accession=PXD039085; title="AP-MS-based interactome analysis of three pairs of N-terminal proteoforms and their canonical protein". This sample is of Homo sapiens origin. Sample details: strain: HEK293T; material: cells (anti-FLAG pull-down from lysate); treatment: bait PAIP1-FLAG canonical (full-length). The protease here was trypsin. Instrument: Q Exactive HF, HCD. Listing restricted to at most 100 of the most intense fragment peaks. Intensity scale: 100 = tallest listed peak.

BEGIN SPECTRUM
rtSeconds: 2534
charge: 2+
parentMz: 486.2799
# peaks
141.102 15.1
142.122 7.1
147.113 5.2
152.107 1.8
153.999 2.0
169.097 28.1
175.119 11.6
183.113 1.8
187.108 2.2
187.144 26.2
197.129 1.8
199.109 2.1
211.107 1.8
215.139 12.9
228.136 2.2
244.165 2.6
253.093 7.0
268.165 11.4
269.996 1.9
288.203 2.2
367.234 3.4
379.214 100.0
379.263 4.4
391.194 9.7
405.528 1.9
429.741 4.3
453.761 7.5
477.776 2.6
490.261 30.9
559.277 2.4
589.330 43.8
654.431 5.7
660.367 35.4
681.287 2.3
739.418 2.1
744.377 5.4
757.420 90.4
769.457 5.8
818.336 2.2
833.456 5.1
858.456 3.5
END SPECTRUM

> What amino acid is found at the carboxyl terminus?
That is arginine (R).

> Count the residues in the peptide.
9 residues long.

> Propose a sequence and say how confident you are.
ITPAVVSER
Match probability: 0.99

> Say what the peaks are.
m/z 141.102: PA-CO internal
m/z 169.097: PA internal
m/z 175.119: y1
m/z 187.108: VS internal
m/z 187.144: a2
m/z 197.129: b2-H2O
m/z 199.109: TP internal
m/z 215.139: b2
m/z 268.165: PAV internal
m/z 367.234: PAVV internal
m/z 379.214: y7++
m/z 391.194: y3
m/z 429.741: y8++
m/z 490.261: y4
m/z 589.330: y5
m/z 660.367: y6
m/z 757.420: y7

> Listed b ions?
b2.

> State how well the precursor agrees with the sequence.
Compared with the calculated m/z (486.2796), the error amounts to +0.5 ppm.